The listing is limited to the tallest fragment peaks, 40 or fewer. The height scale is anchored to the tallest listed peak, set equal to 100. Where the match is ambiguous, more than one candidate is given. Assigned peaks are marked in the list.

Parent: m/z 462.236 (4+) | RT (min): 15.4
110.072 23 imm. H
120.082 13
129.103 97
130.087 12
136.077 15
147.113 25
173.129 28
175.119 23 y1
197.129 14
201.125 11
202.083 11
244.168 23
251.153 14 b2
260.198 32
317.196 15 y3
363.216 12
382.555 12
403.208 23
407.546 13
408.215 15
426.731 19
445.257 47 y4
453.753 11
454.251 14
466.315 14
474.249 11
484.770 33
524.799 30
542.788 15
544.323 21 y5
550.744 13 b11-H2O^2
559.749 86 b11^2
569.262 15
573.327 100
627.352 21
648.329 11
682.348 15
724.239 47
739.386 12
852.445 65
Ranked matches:
1. HIAADHEAASDLAVQAAR [fairly confident, 90%]
Modifications: none
Molecular formula: C77H124N26O27
Calculated mass: 1844.9129 Da
Protein match: Beta-ketoacyl-[acyl-carrier-protein] synthase III (fabH, A0A1M6ELZ2)
Location: 48-65
Neutral mass: 1844.915 Da

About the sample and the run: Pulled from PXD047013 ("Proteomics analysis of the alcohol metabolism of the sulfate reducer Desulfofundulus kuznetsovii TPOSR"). Material from Desulfofundulus sp. TPOSR was analysed. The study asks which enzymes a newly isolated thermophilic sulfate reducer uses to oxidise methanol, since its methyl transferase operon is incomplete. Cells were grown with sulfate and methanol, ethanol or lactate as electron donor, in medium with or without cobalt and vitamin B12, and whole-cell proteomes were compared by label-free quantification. Experimental condition: strain: TPOSR (DSM 110707); genome: GCF_011393055.1; material: cells; treatment: lactate (20 mM) as electron donor; time: mid-exponential phase. Digestion was done with trypsin. Peptides were fragmented with HCD and the spectra were recorded on Orbitrap Exploris 480.